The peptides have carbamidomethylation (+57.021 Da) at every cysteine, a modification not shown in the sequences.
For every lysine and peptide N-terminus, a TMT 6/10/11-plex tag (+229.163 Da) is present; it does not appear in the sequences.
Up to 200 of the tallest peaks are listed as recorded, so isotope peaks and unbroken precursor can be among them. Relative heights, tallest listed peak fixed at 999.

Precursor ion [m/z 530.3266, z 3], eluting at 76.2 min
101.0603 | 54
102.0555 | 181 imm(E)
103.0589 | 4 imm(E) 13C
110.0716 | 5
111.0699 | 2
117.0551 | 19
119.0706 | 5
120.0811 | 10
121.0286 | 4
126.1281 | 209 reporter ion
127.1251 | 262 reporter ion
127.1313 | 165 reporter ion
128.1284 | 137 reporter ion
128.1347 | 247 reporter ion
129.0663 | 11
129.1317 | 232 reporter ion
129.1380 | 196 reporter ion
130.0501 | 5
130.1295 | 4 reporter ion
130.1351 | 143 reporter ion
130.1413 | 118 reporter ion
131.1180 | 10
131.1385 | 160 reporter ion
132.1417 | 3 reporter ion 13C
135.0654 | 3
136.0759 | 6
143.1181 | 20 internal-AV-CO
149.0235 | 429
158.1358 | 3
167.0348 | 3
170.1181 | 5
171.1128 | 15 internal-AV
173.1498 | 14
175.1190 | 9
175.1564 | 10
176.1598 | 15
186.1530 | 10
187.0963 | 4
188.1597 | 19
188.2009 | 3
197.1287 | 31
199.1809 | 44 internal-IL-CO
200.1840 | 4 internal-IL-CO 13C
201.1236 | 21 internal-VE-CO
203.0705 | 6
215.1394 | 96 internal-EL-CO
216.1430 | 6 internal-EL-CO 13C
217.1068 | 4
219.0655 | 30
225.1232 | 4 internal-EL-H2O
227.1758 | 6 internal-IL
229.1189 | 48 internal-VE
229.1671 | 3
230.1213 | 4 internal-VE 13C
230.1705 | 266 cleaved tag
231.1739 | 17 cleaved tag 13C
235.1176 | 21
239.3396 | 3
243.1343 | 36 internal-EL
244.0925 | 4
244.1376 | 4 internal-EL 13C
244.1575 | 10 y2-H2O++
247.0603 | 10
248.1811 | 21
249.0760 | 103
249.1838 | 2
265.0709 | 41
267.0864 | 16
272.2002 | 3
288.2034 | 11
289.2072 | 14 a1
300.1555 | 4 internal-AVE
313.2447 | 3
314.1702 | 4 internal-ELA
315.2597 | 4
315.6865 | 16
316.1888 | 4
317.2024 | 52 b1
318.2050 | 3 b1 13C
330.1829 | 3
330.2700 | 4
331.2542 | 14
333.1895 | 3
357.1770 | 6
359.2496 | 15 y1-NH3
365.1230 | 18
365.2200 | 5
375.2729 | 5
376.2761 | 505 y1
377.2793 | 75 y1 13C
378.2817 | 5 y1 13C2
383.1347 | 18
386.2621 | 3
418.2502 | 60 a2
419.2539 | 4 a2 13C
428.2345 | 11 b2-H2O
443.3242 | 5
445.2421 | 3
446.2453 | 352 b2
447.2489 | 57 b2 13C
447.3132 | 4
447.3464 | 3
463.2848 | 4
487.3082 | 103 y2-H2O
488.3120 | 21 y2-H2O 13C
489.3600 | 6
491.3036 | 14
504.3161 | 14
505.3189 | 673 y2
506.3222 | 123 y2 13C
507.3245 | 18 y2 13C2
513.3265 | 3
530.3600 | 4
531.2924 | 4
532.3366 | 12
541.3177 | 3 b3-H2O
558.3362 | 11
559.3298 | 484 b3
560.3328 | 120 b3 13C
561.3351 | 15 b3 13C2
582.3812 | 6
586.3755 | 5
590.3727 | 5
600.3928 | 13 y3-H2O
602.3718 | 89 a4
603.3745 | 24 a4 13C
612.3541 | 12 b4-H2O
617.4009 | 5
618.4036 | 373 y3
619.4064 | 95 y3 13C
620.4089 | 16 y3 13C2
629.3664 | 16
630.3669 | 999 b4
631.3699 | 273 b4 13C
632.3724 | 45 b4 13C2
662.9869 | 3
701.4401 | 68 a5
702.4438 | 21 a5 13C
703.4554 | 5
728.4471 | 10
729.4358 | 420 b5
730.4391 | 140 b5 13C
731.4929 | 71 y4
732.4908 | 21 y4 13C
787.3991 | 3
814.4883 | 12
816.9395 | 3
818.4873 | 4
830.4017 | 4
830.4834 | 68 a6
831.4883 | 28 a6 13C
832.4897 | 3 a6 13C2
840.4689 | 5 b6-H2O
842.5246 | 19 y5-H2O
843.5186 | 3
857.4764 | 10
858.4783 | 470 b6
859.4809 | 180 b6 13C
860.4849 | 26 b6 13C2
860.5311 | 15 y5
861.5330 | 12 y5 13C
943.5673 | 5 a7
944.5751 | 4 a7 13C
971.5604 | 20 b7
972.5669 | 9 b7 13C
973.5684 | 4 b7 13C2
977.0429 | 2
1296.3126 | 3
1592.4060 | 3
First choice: SELAVEILEK (99%)
Chemical formula: C66[13C]8H127N13[15N]2O22
Calculated monoisotopic mass: 1587.9489 Da
Precursor mass error: +5.7 ppm
Matched intensity: 88%
From protein: Myomesin-1 (Myom1, Q62234)
Observed mass: 1587.958 Da

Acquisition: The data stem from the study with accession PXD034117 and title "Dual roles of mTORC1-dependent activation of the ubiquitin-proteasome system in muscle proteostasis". organism=Mus musculus. Sample details: material: skeletal muscle. Enzyme used for proteolysis: trypsin. Measured on Q Exactive HF.